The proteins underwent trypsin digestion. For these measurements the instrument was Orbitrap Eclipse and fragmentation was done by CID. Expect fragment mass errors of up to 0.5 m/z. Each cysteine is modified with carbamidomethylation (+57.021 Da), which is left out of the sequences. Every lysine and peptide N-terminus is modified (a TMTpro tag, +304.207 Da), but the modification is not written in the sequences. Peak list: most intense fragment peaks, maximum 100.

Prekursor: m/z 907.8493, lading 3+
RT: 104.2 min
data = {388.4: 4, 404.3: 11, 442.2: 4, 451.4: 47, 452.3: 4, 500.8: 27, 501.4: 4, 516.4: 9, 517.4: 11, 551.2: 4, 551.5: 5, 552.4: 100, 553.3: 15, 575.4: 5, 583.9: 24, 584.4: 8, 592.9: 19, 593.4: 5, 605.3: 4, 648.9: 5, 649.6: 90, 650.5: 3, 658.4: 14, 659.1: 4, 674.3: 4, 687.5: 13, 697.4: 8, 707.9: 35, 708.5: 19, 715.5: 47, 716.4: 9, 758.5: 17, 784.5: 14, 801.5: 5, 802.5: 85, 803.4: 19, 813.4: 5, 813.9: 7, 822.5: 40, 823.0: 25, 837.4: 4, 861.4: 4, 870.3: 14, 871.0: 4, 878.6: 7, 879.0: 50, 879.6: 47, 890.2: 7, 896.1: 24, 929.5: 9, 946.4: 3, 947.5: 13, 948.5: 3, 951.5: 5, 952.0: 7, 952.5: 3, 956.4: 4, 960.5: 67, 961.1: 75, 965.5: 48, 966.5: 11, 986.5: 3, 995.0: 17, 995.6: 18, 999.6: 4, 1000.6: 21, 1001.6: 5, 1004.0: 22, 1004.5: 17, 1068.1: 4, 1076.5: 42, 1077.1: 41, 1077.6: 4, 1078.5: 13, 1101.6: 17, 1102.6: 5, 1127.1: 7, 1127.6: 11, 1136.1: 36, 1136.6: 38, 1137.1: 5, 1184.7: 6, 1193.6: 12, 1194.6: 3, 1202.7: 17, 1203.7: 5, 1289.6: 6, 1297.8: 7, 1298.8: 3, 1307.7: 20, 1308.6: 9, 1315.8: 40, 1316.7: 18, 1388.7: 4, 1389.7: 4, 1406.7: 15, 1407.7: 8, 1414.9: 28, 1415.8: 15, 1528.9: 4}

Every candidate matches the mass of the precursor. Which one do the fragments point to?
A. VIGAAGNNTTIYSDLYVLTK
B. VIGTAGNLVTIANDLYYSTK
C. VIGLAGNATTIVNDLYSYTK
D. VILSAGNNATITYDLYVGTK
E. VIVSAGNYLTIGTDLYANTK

Choose C, VIGLAGNATTIVNDLYSYTK.

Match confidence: 99%
Matched peaks:
404.3	b1
451.4	y1
452.3	y1 isotope
500.8	b8^2
517.4	b2
552.4	y2
553.3	y2 isotope
592.9	b10-H2O^2
649.6	b11-H2O^2
658.4	b11^2
687.5	b4
697.4	y3-H2O
707.9	b12^2
715.5	y3
716.4	y3 isotope
758.5	b5
784.5	y4-H2O
802.5	y4
803.4	y4 isotope
822.5	b14^2
879.0	b15^2
929.5	b7
947.5	y5-H2O
951.5	b16-H2O^2
960.5	b16^2
965.5	y5
966.5	y5 isotope
995.0	b17-H2O^2
1000.6	b8
1001.6	b8 isotope
1004.0	b17^2
1076.5	b18-H2O^2
1078.5	y6
1101.6	b9
1102.6	b9 isotope
1136.6	b19^2
1184.7	b10-H2O
1193.6	y7
1194.6	y7 isotope
1202.7	b10
1203.7	b10 isotope
1289.6	y8-H2O
1297.8	b11-H2O
1307.7	y8
1308.6	y8 isotope
1315.8	b11
1316.7	b11 isotope
1388.7	y9-H2O
1406.7	y9
1407.7	y9 isotope
1414.9	b12
1415.8	b12 isotope
1528.9	b13